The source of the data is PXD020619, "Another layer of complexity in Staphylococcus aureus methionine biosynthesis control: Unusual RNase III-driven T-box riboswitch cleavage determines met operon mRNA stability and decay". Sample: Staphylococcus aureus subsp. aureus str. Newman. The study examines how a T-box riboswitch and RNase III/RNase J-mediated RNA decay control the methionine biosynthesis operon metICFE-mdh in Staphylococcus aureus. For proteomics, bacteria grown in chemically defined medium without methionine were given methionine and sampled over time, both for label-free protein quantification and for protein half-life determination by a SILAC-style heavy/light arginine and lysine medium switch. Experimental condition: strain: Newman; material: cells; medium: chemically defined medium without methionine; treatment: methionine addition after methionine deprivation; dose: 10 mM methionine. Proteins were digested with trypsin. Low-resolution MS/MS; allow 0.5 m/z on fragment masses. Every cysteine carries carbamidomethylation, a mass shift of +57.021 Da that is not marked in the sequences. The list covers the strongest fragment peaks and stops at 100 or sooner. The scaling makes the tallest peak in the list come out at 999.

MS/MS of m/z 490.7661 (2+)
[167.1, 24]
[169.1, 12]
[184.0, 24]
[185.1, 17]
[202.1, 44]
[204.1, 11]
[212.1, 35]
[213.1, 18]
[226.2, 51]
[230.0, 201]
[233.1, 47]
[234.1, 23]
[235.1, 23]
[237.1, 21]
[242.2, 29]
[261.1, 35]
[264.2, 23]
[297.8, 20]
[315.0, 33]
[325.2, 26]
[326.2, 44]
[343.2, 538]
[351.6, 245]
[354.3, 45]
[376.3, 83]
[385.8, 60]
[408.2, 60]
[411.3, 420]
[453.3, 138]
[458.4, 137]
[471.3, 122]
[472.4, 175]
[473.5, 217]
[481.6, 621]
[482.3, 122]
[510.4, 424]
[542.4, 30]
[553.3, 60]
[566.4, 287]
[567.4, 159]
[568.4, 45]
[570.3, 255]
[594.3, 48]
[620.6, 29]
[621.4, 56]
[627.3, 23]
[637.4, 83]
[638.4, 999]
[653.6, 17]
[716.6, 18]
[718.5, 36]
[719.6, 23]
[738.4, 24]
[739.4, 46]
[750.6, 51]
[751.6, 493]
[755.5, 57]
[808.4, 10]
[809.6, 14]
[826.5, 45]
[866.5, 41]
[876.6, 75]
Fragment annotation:
202.1 → a2+
212.1 → b2-H2O+
226.2 → y2+
230.0 → b2+
325.2 → b3-H2O+
326.2 → b3-NH3+
343.2 → b3+
354.3 → y3+
376.3 → y7++
411.3 → y4+
453.3 → b4-H2O+
471.3 → b4+
481.6 → p-H2O++
510.4 → y5+
553.3 → b5-NH3+
570.3 → b5+
621.4 → y6-NH3+
627.3 → b6+
638.4 → y6+
738.4 → b7-NH3+
751.6 → y7+
755.5 → b7+
808.4 → b8-H2O+
826.5 → b8+
866.5 → y8+
Suggested sequence: NDIQVGQAK[Label:13C(6)15N(2)]
Confidence: firm
Mods: a heavy SILAC label on K9
Mass error: -0.2 ppm
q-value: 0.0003
Taxon: Staphylococcus aureus
Measured neutral mass: 979.518 Da